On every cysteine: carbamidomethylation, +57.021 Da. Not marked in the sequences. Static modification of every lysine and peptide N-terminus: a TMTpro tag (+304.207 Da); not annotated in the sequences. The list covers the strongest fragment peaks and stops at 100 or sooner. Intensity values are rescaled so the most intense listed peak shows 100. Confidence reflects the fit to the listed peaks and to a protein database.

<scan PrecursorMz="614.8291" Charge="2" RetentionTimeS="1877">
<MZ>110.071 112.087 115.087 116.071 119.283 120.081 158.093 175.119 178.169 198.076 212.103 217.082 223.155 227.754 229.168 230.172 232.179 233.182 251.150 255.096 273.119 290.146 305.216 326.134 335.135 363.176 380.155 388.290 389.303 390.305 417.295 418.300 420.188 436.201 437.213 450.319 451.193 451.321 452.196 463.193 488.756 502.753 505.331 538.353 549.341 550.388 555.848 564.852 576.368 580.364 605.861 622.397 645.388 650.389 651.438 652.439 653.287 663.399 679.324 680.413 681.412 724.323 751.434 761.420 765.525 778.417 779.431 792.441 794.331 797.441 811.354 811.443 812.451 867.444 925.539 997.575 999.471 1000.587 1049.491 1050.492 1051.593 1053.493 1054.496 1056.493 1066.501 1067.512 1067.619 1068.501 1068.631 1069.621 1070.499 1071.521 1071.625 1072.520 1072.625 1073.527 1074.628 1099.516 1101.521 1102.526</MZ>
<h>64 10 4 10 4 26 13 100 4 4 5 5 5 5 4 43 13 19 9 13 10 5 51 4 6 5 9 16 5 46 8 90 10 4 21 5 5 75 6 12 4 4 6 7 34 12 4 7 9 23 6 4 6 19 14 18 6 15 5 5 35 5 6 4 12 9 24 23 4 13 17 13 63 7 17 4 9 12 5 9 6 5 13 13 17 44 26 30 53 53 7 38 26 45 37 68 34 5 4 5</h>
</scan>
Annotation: y1 = 175.119; y2 = 290.146; y3 = 437.213; y5 = 653.287; y6 = 724.323; y7 = 811.354; b1 = 418.300; b2 = 505.331; b3 = 576.368; b4 = 663.399; b5 = 792.441; y1-NH3 = 158.093; y2-NH3 = 273.119; y3-NH3 = 420.188; y7-NH3 = 794.331; b4-H2O = 645.388; a1 = 390.305; immonium R-NH3 = 112.087; immonium F = 120.081; intact tag = 305.216
Shortlist:
1) ISASEFDR, 99%
Modifications: only the fixed ones; Molecular formula: C47[13C]7H86N12[15N]2O18; Monoisotopic mass: 1227.6420 Da; Matched intensity: 27%; Bond coverage: 7 of 7; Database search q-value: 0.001; Protein's organism: Homo sapiens

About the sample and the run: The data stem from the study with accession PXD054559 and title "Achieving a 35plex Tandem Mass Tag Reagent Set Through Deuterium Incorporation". The sample was prepared from Homo sapiens. Experimental condition: material: cells. For digestion, trypsin was used. Fragmentation | HCD.